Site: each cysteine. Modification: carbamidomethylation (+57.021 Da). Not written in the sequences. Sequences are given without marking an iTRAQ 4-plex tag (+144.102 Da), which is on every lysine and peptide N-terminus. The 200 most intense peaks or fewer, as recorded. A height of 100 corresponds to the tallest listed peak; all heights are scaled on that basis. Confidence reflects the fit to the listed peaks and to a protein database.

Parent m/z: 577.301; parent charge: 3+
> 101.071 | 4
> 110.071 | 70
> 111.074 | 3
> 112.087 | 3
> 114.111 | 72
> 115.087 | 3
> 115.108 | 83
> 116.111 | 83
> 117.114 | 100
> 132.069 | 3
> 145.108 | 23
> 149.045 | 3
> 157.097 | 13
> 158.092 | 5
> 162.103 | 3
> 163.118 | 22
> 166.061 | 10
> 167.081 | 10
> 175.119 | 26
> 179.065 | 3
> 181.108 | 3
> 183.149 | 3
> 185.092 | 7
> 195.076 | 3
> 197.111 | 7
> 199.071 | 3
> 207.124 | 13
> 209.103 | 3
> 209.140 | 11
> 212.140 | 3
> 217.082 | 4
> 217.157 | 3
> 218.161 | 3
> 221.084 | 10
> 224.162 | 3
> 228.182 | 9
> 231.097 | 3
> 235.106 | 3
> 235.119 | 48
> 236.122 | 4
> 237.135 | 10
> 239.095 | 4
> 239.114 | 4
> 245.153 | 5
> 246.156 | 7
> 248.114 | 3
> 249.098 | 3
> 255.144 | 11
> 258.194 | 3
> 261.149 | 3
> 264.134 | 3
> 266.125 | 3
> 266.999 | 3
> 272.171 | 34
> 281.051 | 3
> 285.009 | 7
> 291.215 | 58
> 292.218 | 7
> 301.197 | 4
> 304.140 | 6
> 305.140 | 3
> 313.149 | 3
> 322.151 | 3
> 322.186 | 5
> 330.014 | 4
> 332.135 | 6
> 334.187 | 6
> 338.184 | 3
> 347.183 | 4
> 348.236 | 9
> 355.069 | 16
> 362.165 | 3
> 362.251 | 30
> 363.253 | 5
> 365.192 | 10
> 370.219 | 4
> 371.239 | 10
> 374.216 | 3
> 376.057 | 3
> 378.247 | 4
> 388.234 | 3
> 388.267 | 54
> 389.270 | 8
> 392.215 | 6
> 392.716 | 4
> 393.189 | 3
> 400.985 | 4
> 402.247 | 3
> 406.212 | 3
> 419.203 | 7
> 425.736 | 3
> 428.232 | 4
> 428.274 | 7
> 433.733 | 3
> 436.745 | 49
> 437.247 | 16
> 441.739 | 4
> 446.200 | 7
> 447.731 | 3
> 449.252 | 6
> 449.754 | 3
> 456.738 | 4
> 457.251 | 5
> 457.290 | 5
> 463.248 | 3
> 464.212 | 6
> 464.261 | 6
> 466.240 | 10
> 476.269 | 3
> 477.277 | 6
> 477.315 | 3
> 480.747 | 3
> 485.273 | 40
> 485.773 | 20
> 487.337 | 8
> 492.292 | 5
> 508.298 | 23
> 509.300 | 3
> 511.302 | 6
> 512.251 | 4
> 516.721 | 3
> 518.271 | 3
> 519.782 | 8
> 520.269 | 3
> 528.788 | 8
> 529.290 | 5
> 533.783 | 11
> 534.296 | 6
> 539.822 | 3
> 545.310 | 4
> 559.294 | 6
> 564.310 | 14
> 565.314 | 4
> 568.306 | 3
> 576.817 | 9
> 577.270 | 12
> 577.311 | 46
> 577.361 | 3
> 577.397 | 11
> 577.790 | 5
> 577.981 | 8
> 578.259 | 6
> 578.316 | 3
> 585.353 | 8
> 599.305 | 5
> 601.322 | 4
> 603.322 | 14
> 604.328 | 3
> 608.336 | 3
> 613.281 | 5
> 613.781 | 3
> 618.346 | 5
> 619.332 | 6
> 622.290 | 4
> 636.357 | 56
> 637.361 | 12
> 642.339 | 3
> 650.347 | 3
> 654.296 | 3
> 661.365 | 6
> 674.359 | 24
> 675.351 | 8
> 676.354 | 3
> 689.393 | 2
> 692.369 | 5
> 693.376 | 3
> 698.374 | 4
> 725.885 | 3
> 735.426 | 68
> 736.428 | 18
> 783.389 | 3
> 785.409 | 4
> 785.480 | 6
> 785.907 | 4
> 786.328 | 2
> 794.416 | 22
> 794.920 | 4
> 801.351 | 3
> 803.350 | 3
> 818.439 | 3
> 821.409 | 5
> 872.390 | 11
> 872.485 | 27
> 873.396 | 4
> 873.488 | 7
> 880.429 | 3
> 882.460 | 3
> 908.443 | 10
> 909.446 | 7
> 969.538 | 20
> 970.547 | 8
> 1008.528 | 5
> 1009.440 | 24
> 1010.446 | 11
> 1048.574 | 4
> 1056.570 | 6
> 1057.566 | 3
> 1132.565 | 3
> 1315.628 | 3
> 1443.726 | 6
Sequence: TQTQAHTESDVPK
Confidence in the match: 0.99
Molecular formula: C67[13C]6H120N20[15N]2O26
Intensity explained: 33%
Bonds covered: 10 of 12
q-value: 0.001
Protein: IQ domain-containing protein N (Iqcn, A0A1D5RMD1)
Organism: Mus musculus
Order not fixed by the main ion series: T3-Q4, S9-D10
Assignments:
reporter ion: 117.114
reporter ion: 115.108
reporter ion: 116.111
reporter ion: 114.111
imm(H): 110.071
y1: 291.215
y2: 388.267
b5: 674.359
intact tag: 145.108
b4: 603.322
y2-NH3: 371.239
y2 M+1: 389.270
y3: 487.337
y1 M+1: 292.218
b1: 246.156
b10-H2O(2+): 613.281
b3-H2O: 457.251
b10(2+): 622.290
imm(Q): 101.071
b7(2+): 456.738
b8-H2O(2+): 512.251
b4 M+1: 604.328
a1: 218.161
b10-H2O(2+) M+1: 613.781
b7-H2O(2+): 447.731
y6: 818.439
b6(2+): 406.212
imm(H) M+1: 111.074
b2: 374.216
y8-NH3(2+): 520.269
y5: 689.393

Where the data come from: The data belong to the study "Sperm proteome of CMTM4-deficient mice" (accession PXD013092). The sample comes from Mus musculus. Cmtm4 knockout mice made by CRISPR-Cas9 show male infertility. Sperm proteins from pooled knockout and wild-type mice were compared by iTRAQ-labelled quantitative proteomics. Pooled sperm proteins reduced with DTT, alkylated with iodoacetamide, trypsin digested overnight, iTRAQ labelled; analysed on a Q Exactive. Experimental condition: material: sperm; itraq mix: Cmtm4 knockout and wild type. The peptides come from proteins digested with trypsin. Instrument of acquisition: Q Exactive.